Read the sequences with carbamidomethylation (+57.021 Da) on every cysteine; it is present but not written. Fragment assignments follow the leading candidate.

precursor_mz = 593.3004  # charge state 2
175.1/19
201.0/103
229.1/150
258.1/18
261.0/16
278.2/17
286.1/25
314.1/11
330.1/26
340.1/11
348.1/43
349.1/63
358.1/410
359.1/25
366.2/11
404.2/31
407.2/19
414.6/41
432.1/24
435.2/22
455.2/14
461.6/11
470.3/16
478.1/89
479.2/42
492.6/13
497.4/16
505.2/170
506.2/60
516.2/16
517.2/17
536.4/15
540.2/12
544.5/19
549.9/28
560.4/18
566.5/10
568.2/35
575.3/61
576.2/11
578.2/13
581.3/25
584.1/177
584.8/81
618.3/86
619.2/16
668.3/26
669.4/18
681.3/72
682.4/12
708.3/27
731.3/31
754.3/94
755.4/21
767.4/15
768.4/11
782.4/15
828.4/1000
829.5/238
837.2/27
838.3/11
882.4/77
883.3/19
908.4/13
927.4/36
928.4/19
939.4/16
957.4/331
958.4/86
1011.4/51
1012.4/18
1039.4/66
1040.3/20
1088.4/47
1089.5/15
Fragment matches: 404.2 -> y3 | 505.2 -> y4 | 618.3 -> y5 | 731.3 -> y6 | 828.4 -> y7 | 414.6 -> y7^2 | 957.4 -> y8 | 1088.4 -> y9 | 229.1 -> b2 | 358.1 -> b3 | 568.2 -> b5 | 681.3 -> b6 | 1011.4 -> b9 | 201.0 -> a2 | 330.1 -> a3 | 754.3 -> a7 | 584.1 -> p-H2O^2 | 359.1 -> b3+i | 506.2 -> y4+i | 619.2 -> y5+i | 682.4 -> b6+i | 829.5 -> y7+i | 958.4 -> y8+i | 1012.4 -> b9+i | 1089.5 -> y9+i
Suggested sequence: PMEPIITNDR
Match confidence: 99%
Modified residues: none | Share of listed intensity explained: 73% | Precursor neutral mass: 1184.586 Da | Residues whose order the peaks leave open: N8-D9

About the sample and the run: Experimental condition: run type: standard; material: synthetic tryptic peptide pool. Instrument: Orbitrap Fusion ETD, CID. MS2 resolution: low (0.5 m/z tolerance). The sample consists of synthetic peptides.